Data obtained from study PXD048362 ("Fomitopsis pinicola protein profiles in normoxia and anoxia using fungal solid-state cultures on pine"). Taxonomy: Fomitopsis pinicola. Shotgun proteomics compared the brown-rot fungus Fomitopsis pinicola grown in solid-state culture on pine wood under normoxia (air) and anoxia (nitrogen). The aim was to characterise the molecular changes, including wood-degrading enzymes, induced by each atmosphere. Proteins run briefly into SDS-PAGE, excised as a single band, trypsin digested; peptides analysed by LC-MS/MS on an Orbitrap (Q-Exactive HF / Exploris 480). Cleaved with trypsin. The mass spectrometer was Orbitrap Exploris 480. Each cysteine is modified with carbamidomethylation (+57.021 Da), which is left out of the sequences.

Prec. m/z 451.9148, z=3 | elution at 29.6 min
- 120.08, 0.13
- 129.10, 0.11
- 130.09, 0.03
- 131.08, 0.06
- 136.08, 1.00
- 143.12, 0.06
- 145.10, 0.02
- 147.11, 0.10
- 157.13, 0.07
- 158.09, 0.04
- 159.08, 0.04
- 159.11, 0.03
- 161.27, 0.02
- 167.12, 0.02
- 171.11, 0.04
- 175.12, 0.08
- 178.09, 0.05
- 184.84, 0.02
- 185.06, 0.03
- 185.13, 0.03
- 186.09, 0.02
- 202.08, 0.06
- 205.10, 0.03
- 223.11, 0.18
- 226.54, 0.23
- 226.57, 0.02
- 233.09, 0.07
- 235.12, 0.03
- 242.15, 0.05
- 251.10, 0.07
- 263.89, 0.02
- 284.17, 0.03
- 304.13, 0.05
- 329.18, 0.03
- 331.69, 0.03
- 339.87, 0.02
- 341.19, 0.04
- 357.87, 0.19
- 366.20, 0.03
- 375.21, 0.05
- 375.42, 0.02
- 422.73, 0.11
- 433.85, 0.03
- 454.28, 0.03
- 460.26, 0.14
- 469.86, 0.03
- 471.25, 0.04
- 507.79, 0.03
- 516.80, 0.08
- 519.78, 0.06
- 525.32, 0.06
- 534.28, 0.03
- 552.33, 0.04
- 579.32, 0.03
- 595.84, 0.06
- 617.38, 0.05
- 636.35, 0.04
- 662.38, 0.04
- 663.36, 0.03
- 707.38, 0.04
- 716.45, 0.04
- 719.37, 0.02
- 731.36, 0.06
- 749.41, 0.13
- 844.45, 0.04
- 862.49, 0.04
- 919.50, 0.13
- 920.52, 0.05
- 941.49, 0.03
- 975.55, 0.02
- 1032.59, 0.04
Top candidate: YSALGLSHALGHK (confidence 99%)
Molecular formula: C61H96N18O17; Calculated mass: 1352.7201 Da; Error: +1.8 ppm; Cleavages seen: 12 of 12; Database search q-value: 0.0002; Residues the ladder does not order: none
Peak annotations: 129.10: y1-H2O; 130.09: y1-NH3; 131.08: SA-CO internal; 136.08: immonium Y; 143.12: LG-CO internal; 147.11: y1; 157.13: AL-CO internal; 159.08: SA internal; 171.11: LG internal; 185.13: AL internal; 223.11: a2; 233.09: b2-H2O; 242.15: ALG internal; 251.10: b2; 284.17: y2; 304.13: b3-H2O; 329.18: SALG internal; 331.69: y6 2+; 341.19: y3; 366.20: y7-H2O 2+; 375.21: y7 2+; 454.28: y4; 460.26: y9 2+; 507.79: y10-H2O 2+; 516.80: y10 2+; 525.32: y5; 552.33: y11 2+; 595.84: y12 2+; 662.38: y6; 749.41: y7; 862.49: y8; 919.50: y9; 1032.59: y10